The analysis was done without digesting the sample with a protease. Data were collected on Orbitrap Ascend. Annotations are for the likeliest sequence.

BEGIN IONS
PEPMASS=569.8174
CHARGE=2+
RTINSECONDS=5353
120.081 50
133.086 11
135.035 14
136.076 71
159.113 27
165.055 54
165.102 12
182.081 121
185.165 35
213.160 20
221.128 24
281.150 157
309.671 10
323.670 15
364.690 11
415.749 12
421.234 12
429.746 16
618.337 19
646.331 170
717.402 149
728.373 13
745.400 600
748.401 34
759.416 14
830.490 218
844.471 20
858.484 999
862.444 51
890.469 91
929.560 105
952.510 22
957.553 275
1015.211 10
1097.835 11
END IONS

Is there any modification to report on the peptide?
Negative.

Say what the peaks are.
182.081 -> y1 +Y, 281.150 -> y2 +V, 646.331 -> b5, 323.670 -> b5 2+, 745.400 -> b6 +V, 858.484 -> b7 +I, 429.746 -> b7 2+, 957.553 -> b8 +V, 728.373 -> b6-NH3, 364.690 -> b6-NH3 2+, 421.234 -> b7-NH3 2+, 618.337 -> a5, 717.402 -> a6, 830.490 -> a7, 929.560 -> a8, 185.165 -> internal VI-CO, 213.160 -> internal VI, 120.081 -> imm F, 136.076 -> imm Y

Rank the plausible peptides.
IRDNFVIVY, 99%

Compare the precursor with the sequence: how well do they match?
We calculate m/z 569.8164, so the error is +1.8 ppm.

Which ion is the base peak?
The peak at m/z 858.484 comes from b7, that is, the first 7 residues (IRDNFVI), charge 1+.